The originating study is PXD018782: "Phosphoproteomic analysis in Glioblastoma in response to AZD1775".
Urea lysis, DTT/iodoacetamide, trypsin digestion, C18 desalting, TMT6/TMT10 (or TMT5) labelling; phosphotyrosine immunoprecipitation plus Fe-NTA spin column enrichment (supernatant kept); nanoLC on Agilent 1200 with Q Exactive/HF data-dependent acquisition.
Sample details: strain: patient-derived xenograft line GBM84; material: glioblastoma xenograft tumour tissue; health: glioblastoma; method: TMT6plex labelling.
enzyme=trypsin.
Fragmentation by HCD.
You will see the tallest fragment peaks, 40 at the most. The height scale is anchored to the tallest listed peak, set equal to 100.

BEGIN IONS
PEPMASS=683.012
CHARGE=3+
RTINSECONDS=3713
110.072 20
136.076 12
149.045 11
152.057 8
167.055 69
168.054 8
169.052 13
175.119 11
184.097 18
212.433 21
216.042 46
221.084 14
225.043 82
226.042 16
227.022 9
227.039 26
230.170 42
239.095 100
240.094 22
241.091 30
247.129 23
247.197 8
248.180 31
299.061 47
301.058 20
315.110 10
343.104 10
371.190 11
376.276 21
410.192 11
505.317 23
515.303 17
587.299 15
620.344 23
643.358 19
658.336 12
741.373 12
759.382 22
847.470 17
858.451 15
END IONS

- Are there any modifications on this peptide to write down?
  Yes, it carries a TMT 6/10/11-plex tag on the N-terminus, phosphorylation on Y7 and a TMT 6/10/11-plex tag on K14.

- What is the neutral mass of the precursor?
  The calculation (m/z − 1.00728) × 3 returns 2046.014 Da.

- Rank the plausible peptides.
  [TMT6plex]-NQDATVY[Phospho]VGGLDEK[TMT6plex]
Probability correct: 0.99
Could also be: none

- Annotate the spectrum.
  y1: 376.276
y2: 505.317
y3: 620.344
y6: 847.470
b3: 587.299
b4: 658.336
b5: 759.382
b6: 858.451
b5-H2O: 741.373
Imm-Y: 136.076
Imm-Y(ph): 216.042
intact tag: 230.170

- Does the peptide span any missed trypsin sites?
  None were missed.